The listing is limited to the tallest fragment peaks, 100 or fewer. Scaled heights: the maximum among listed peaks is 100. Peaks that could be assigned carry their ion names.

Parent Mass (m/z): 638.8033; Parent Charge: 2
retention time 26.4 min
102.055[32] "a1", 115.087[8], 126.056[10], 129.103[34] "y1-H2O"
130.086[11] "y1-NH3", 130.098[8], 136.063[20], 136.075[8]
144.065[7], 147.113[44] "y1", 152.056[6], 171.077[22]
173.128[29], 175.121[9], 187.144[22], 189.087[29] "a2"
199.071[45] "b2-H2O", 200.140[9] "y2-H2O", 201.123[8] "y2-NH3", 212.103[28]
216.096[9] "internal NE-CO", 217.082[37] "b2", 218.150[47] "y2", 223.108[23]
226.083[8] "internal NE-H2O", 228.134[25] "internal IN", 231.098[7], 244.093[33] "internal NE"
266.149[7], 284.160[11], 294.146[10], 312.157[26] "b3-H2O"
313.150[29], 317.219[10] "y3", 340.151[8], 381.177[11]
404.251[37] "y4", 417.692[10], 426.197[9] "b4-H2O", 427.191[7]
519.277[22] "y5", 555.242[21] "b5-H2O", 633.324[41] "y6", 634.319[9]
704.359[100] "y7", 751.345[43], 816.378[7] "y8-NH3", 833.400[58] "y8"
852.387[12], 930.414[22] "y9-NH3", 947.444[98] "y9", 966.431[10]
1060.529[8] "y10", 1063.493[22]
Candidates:
* ESINEANDSVAK (99%)
Mods: none
Elemental formula: C51H85N15O23
Share of listed intensity explained: 68%
Bond coverage: 10 of 11
Protein's organism: Drosophila melanogaster
Stretches of unproven order: E1-S2

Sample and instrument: Taxon: Drosophila melanogaster. The protease used was trypsin. Spectra were acquired by HCD fragmentation; the instrument was Q Exactive.